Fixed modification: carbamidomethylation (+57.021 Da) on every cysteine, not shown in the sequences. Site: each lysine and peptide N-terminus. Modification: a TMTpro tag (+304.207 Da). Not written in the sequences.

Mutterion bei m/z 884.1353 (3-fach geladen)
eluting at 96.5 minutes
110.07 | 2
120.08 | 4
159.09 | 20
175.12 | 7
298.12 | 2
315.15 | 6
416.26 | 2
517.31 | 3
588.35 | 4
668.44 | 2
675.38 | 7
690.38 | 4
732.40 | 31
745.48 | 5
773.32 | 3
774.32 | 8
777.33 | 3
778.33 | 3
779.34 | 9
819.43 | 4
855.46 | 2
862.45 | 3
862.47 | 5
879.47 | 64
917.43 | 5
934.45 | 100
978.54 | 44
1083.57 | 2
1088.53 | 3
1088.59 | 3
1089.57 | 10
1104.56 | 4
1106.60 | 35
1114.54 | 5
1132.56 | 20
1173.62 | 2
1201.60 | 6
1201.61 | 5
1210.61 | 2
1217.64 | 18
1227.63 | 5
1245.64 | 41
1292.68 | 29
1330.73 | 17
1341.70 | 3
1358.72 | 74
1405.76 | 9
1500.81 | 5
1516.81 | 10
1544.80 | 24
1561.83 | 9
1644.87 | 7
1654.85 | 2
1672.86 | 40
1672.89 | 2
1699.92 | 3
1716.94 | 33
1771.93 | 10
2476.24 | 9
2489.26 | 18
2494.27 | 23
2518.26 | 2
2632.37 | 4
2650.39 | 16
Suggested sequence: NRDEDPTLLWQVFGSATGLAR
Conf.: 99%
Mods: only the fixed ones | Chemical formula: C111[13C]7H185N31[15N]2O36 | Theoretical neutral mass: 2649.3836 Da | Precursor error: +0.2 ppm | Matched intensity: 84% | Bonds covered: 15 of 20 | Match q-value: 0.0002 | From protein: Calcium voltage-gated channel auxiliary subunit alpha2delta 1 (Cacna2d1, A0A0G2K8L7) | Location: 196-216 | Neutral mass: 2649.384 Da
What each peak is: 175.12 is y1; 416.26 is y4; 517.31 is y5; 588.35 is y6; 675.38 is y7; 732.40 is y8; 879.47 is y9; 978.54 is y10; 1106.60 is y11; 1292.68 is y12; 1405.76 is y13; 1716.94 is y16; 690.38 is b3; 819.43 is b4; 934.45 is b5; 1132.56 is b7; 1245.64 is b8; 1358.72 is b9; 1544.80 is b10; 1672.86 is b11; 1771.93 is b12; 1088.59 is y11-H2O; 1089.57 is y11-NH3; 1699.92 is y16-NH3; 917.43 is b5-NH3; 1114.54 is b7-H2O; 1227.63 is b8-H2O; 1341.70 is b9-NH3; 1654.85 is b11-H2O; 1104.56 is a7; 1217.64 is a8; 1330.73 is a9; 1516.81 is a10; 1644.87 is a11; 2650.39 is prec; 315.15 is internal WQ; 120.08 is Imm-F; 159.09 is Imm-W

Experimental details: The sample was sourced from Rattus norvegicus. The sample: material: hippocampus; time: young adult (8 weeks old at start); tmt mix: ethanol gavage and water gavage rats; fraction: 11. Protease: trypsin. Instrument | Q Exactive HF.